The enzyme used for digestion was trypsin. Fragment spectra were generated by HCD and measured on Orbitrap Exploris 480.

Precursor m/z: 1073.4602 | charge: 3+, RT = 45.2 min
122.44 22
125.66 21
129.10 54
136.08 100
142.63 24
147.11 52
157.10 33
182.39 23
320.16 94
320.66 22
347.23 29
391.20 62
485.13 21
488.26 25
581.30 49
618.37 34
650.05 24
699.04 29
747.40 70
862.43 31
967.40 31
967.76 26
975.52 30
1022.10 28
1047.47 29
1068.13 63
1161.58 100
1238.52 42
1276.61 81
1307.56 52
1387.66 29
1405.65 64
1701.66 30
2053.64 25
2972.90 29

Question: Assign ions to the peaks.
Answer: 1161.58 y_10 | 136.08 Y immonium | 320.16 b_2 | 1276.61 y_11 | 747.40 y_6 | 1405.65 y_12 | 391.20 b_3 | 129.10 a_1 | 147.11 y_1 | 581.30 y_10 2+ | 1238.52 y_21 2+ | 618.37 y_5 | 157.10 b_1 | 862.43 y_7 | 975.52 y_8 | 347.23 y_3 | 488.26 y_8 2+

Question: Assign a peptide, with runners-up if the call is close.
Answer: [+43.0058]-LYAQSHGYDDYDDNLEDGEIDERDSLK (0.90)

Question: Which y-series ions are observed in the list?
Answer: y1, y3, y5, y6, y7, y8, y10, y11, y12 and y21.